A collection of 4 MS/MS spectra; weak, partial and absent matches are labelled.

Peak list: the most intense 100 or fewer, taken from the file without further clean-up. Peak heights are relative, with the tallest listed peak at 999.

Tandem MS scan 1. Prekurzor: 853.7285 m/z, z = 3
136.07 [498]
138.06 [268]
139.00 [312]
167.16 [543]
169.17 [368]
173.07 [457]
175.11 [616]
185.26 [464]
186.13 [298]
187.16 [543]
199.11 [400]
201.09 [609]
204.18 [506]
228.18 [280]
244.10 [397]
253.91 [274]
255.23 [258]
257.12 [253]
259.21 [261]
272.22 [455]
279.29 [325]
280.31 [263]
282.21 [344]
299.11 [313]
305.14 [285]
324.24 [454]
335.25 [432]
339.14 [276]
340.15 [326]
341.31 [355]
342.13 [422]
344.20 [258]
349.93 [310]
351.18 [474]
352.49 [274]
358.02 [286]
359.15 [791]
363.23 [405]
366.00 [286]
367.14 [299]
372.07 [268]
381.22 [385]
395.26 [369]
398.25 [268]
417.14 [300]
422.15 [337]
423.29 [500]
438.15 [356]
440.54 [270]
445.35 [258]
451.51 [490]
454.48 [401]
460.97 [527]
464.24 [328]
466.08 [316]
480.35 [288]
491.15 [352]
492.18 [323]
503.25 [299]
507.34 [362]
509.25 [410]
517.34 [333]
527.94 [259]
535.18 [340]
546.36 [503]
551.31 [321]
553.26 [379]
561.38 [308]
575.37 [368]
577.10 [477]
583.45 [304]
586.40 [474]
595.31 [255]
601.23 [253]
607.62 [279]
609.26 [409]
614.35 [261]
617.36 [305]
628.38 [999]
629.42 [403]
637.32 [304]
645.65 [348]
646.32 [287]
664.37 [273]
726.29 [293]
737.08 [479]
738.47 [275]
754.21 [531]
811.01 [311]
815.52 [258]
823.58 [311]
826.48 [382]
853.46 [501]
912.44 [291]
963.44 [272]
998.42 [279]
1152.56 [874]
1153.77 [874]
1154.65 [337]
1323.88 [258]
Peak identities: no ion series assigned
Best match: none found

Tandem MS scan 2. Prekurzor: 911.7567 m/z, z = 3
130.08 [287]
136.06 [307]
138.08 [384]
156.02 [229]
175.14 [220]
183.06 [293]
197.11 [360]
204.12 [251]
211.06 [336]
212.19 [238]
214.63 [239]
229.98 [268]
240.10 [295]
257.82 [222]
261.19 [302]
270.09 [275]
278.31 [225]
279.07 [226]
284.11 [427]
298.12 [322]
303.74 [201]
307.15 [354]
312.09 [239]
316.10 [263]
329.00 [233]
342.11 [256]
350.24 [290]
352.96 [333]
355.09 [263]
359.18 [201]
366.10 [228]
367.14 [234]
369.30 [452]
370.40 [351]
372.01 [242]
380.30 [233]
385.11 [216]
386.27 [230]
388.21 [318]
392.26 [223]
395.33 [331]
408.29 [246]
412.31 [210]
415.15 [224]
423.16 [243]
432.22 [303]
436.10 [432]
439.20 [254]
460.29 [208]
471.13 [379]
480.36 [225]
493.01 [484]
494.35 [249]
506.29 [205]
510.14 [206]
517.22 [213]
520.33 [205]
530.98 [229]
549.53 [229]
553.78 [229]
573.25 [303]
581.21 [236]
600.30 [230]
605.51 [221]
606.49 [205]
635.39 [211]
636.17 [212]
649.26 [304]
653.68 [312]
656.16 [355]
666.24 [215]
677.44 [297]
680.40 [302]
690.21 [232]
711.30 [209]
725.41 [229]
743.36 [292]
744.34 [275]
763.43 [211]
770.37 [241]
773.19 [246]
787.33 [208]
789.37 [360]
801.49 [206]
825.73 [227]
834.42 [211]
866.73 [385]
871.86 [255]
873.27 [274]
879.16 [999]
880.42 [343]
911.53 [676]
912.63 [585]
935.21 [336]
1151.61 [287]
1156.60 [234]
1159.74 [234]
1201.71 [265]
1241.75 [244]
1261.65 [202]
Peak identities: no ion series assigned
Best match: unassigned

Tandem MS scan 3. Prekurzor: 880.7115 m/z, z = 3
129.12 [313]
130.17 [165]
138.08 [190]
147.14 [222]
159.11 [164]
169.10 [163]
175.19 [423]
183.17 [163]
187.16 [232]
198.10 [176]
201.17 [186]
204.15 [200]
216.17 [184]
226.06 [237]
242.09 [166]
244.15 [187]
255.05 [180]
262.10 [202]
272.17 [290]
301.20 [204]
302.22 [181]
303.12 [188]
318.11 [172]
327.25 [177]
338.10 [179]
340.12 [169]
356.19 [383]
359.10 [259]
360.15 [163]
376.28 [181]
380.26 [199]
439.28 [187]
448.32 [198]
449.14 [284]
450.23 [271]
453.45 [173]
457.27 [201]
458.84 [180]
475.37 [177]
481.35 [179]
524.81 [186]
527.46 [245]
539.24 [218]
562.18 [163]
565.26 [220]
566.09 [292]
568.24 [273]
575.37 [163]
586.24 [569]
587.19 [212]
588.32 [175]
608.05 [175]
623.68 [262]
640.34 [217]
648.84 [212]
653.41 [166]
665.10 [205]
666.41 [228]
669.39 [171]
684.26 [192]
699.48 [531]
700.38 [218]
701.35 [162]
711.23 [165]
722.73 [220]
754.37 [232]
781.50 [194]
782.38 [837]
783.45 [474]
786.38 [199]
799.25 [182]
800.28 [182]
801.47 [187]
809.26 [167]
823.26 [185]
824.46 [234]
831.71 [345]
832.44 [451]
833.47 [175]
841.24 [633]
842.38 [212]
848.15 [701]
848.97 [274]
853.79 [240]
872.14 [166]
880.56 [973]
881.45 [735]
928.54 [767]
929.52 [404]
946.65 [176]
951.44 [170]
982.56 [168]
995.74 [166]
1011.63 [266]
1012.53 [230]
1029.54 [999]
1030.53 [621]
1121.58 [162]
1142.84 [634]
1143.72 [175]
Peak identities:
175.19	y1
201.17	b2-H2O
262.10	y2
356.19	b3
376.28	y3
439.28	b4-H2O
457.27	b4
539.24	y4
586.24	b5
587.19	b5 iso1
640.34	y5
699.48	b6 or b12^2
754.37	y6
786.38	b7
841.24	y7
842.38	y7 iso1
848.15	precursor-H3PO4^3
928.54	y8
929.52	y8 iso1
1029.54	y9
1030.53	y9 iso1
1142.84	y10 or y20^2
Best match: AFHTEISS(+79.97)SENNTLTSSNTYNSR [tentative, 50%]; or AFHTEISSS(+79.97)ENNTLTSSNTYNSR [doubtful, 35%]; or AFHTEIS(+79.97)SSENNTLTSSNTYNSR [doubtful, 10%]

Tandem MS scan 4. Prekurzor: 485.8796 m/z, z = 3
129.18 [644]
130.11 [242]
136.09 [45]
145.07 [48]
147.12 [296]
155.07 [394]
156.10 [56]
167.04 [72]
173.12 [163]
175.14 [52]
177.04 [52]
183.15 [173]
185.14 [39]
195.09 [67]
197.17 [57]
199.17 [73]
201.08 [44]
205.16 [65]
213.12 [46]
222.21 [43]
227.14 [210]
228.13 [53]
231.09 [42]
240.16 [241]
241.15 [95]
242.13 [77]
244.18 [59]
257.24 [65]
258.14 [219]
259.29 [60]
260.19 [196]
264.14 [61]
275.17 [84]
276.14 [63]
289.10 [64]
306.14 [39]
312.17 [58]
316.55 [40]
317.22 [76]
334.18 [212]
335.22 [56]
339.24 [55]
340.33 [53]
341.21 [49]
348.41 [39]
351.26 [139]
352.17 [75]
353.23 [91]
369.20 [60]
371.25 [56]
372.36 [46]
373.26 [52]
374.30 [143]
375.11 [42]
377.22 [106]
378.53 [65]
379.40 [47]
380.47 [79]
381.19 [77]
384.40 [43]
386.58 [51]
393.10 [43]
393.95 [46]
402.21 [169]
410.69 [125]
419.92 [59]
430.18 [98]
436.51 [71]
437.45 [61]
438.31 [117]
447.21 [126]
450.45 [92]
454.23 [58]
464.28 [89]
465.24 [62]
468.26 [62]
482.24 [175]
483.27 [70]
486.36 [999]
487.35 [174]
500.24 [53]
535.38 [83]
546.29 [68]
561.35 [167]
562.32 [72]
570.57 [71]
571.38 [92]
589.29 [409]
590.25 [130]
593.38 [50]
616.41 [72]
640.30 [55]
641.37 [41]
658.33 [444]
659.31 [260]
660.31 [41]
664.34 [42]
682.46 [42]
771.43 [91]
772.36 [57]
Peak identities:
129.18	y1-H2O
147.12	y1
173.12	a2
201.08	b2
312.17	b3-H2O
377.22	y3
561.35	y5-H3PO4
562.32	y5-H3PO4 iso1
Best match: EAEEKLPS(+79.97)DTEK [fairly confident, 90%]
Precursor mass error: -0.6 ppm

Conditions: Sample from Mus musculus. Measurements were performed with Orbitrap Fusion Lumos as the instrument. Fragment m/z values are accurate only to about 0.5.